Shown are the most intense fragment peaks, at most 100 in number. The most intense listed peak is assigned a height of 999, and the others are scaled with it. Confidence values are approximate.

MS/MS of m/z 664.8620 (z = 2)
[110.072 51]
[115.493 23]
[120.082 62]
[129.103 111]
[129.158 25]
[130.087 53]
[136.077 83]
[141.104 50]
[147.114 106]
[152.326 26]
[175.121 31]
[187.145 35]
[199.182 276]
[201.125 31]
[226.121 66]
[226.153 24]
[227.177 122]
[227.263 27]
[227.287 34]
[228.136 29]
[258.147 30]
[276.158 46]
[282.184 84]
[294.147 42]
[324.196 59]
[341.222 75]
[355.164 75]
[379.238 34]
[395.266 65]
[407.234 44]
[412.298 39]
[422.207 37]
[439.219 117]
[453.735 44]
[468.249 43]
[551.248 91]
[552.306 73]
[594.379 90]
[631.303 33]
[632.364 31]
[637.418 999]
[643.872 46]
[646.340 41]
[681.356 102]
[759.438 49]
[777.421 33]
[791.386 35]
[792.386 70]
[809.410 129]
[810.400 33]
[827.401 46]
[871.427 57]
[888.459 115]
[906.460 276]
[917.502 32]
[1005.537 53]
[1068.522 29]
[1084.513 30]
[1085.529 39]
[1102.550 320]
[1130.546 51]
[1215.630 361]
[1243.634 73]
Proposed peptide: ILN[-17.0265]VPQELYEK (75%)
Measured neutral mass: 1327.709 Da
Ion assignments:
| m/z | ion |
|---|---|
| 1215.630 | y10 |
| 1102.550 | y9 |
| 199.182 | a2 |
| 906.460 | y7 |
| 809.410 | y6 |
| 227.177 | b2 |
| 439.219 | y3 |
| 888.459 | y7-H2O |
| 129.103 | y1-H2O |
| 147.114 | y1 |
| 681.356 | y5 |
| 136.077 | immonium Y |
| 355.164 | int PQE |
| 552.306 | y4 |
| 792.386 | y6-NH3 |
| 226.121 | int PQ |
| 324.196 | b3 |
| 1005.537 | y8 |
| 130.087 | y1-NH3 |
| 276.158 | y2 |
| 407.234 | int LN[-17.0265]VP |
| 453.735 | y7²⁺ |
| 468.249 | int PQEL |
| 294.147 | int N[-17.0265]VP |
| 1085.529 | y9-NH3 |
| 422.207 | int N[-17.0265]VPQ |
| 791.386 | y6-H2O |
| 777.421 | b7 |
| 258.147 | y2-H2O |

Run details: The sample derives from Homo sapiens. Sample details: material: RNA pull-down eluate; treatment: bait: biotinylated antisense HILPS RNA (control). Digestion: trypsin. The fragmentation method was HCD, and the measurements were made on Q Exactive.